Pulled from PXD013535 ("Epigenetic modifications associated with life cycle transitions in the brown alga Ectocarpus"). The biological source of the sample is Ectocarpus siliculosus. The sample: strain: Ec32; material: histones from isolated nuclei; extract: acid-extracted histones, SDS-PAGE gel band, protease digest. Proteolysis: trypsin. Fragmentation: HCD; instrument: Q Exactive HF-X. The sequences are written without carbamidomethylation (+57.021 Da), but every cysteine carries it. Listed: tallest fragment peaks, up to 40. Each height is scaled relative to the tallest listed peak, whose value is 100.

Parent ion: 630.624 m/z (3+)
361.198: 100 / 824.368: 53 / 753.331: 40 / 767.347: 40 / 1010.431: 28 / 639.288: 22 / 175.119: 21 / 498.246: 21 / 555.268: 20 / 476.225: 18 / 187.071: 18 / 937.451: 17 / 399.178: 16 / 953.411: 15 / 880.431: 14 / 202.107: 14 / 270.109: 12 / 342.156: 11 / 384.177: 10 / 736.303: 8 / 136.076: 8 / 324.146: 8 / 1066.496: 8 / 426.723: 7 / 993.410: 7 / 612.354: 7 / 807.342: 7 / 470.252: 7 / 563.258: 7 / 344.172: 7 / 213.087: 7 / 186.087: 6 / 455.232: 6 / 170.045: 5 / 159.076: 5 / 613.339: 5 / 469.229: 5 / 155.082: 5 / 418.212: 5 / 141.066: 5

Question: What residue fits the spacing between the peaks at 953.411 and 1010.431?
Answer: Difference 57.020, in line with glycine (G) (residue mass 57.021).

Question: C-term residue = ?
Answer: Arginine (R)

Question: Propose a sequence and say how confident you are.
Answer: GFHGVGPDLGEANYDWR - confident

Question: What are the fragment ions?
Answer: {"y1": 175.119, "y2": 361.198, "y3": 476.225, "y4": 639.288, "y5": 753.331, "y6": 824.368, "y7": 953.411, "y8": 1010.431, "b3": 342.156, "b4": 399.178, "b5": 498.246, "b6": 555.268, "b8": 767.347, "b8²⁺": 384.177, "b9": 880.431, "b10": 937.451, "b10²⁺": 469.229, "b11": 1066.496, "y2-NH3": 344.172, "y5-NH3": 736.303, "y6-NH3": 807.342, "y8-NH3": 993.410, "b3-H2O": 324.146, "a5": 470.252, "internal-GP": 155.082, "internal-GE-CO": 159.076, "internal-AN": 186.087, "internal-GE": 187.071, "internal-PD": 213.087, "internal-GPD": 270.109, "immonium Y": 136.076}

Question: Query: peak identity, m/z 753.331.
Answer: That peak, m/z 753.331, is y5: the last 5 residues (NYDWR), charge 1+.

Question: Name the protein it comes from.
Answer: Spondin domain-containing protein (Esi_0057_0084, D7G4K4), residues 191 to 207 (other genes whose proteins hold it: 2).

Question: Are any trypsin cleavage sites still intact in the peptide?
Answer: No missed cleavages.

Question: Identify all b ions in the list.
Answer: b3, b4, b5, b6, b8, b9, b10 and b11.